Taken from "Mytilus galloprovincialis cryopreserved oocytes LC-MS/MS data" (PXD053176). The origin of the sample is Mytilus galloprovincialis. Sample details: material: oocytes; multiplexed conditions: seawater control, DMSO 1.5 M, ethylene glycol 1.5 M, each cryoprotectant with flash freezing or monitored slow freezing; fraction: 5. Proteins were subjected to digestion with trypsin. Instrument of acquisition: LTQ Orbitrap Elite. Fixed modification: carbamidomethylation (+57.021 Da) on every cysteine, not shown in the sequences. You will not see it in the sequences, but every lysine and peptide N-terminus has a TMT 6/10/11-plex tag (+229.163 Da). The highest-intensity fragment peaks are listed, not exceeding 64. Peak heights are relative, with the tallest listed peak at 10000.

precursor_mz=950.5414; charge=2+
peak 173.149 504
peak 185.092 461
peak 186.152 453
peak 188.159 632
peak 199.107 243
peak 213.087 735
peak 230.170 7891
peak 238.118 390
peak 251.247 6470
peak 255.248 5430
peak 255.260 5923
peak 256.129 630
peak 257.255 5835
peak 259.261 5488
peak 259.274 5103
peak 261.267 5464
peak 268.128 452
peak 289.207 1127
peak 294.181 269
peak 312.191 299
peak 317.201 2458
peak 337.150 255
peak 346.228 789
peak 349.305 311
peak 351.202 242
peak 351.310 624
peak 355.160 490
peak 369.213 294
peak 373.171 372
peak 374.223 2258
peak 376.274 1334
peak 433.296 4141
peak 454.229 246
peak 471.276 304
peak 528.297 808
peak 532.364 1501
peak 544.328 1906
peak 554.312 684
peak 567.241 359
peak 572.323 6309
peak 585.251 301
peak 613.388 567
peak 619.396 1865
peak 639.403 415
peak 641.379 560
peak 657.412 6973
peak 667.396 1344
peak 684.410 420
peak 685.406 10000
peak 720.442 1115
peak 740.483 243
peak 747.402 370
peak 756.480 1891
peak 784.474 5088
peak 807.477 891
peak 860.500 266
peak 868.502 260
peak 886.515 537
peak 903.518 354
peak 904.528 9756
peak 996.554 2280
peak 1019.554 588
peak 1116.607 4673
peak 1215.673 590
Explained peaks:
PS internal	185.092
PT internal	199.107
PD internal	213.087
tag ion	230.170
GPT-H2O internal	238.118
GPT internal	256.129
a1	289.207
PTL-H2O internal	294.181
PTL internal	312.191
b1	317.201
a2	346.228
GPTL internal	369.213
PSTS internal	373.171
b2	374.223
y1	376.274
y2	433.296
b3	471.276
y3	532.364
a4	544.328
b4-H2O	554.312
b4	572.323
PDPSTS internal	585.251
y4	619.396
a5	657.412
b5-H2O	667.396
b5	685.406
y5	720.442
a6	756.480
b6	784.474
y6	807.477
y7-H2O	886.515
y7	904.528
b8	996.554
y8	1019.554
y9	1116.607
y10	1215.673
Candidates:
1. SGPTLVPDPSTSVGK - firm
Mods: only the fixed ones
Formula: C78[13C]8H144N18[15N]2O27
Calculated monoisotopic mass: 1899.0719 Da
Explained intensity: 63%
Backbone bonds with an ion: 14 of 14
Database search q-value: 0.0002